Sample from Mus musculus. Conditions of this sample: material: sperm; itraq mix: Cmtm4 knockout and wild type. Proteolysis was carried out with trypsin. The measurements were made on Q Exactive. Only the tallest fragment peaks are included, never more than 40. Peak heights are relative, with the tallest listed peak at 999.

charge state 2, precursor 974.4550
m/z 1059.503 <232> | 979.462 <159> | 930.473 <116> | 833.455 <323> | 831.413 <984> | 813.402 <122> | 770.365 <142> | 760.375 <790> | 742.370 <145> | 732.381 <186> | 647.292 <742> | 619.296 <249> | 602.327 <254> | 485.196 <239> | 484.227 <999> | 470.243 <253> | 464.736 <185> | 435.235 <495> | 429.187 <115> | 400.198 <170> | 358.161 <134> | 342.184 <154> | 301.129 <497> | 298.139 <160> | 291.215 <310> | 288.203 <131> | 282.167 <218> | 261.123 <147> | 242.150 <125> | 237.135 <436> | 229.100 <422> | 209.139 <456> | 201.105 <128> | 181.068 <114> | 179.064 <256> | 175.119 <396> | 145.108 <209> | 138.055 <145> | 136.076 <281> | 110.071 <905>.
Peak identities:
ion	m/z
y4	485.196
b1 +[iTRAQ4plex]-H	282.167
b3 +SD	484.227
b4 +Y	647.292
b5 +L	760.375
b6 +A	831.413
b7++ +P	464.736
b8 +M	1059.503
b5-H2O	742.370
b6-H2O	813.402
a4	619.296
a5	732.381
internal-PM-CO	201.105
internal-HV-CO	209.139
internal-PM	229.100
internal-HV	237.135
internal-IQ	242.150
internal-YH	301.129
internal-PMI	342.184
internal-YHV	400.198
internal-QYH	429.187
internal-PMIQ	470.243
internal-PMIQYH	770.365
immonium H	110.071
immonium Y	136.076
tag ion	145.108
Matches:
  [iTRAQ4plex]-HSDYLAPMIQYHVDD | 99%
Modified residues: an iTRAQ 4-plex tag on the N-terminus | Elemental formula: C84[13C]3H126N21[15N]O27S | Precursor mass error: -0.0 ppm | Cleavages seen: 8 of 14 | From protein: Ciliary microtubule associated protein 1B (Cimap1b, A0A5F8MPV5) | Protein positions: 240-254 | Observed mass: 1946.895 Da | Residues whose order the peaks leave open: S2-D3, I9-Y11, H12-D15